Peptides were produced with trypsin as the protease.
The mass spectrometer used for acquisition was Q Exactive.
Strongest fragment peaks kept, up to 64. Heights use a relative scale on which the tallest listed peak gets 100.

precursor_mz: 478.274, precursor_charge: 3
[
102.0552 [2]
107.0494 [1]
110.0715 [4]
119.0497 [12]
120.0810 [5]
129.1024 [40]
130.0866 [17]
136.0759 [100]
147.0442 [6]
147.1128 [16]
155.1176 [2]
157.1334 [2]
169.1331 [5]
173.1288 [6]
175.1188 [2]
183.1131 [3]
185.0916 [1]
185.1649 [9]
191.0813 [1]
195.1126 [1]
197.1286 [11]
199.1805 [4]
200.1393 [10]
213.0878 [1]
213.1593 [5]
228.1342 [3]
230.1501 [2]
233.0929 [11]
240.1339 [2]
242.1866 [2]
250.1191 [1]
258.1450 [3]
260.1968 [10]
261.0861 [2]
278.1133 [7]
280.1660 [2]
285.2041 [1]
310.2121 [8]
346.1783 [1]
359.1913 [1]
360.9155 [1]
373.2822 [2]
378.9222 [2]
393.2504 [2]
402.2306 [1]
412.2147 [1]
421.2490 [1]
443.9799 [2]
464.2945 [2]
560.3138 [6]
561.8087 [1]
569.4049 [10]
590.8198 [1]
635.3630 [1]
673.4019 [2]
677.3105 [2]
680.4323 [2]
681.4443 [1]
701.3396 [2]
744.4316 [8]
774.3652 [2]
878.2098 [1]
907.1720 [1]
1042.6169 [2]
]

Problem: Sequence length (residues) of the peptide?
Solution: Residue count: 12.

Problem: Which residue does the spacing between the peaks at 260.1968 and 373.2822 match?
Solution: It works out to 113.0854, which fits leucine or isoleucine (L/I) (residue mass 113.0841).

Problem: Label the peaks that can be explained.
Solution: y1 at 147.1128; y2 at 260.1968; y3 at 373.2822; y5 at 569.4049; y5++ at 285.2041; y8++ at 464.2945; y9 at 1042.6169; y11++ at 635.3630; b2 at 278.1133; y1-H2O at 129.1024; y1-NH3 at 130.0866; y2-H2O at 242.1866; y6-H2O at 680.4323; b2-NH3 at 261.0861; a2 at 250.1191; PV-CO internal at 169.1331; VI-CO internal at 185.1649; PV internal at 197.1286; NL-CO internal at 200.1393; VI internal at 213.1593; NL internal at 228.1342; TK internal at 230.1501; KE-H2O internal at 240.1339; KE internal at 258.1450; PVI internal at 310.2121; TKE internal at 359.1913; immonium E at 102.0552; immonium Y at 136.0759

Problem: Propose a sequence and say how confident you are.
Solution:
1. YNLDTKEPVIIK (prob. 99%)

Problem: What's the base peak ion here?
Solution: Peak at m/z 136.0759, assigned immonium Y: the immonium ion of tyrosine.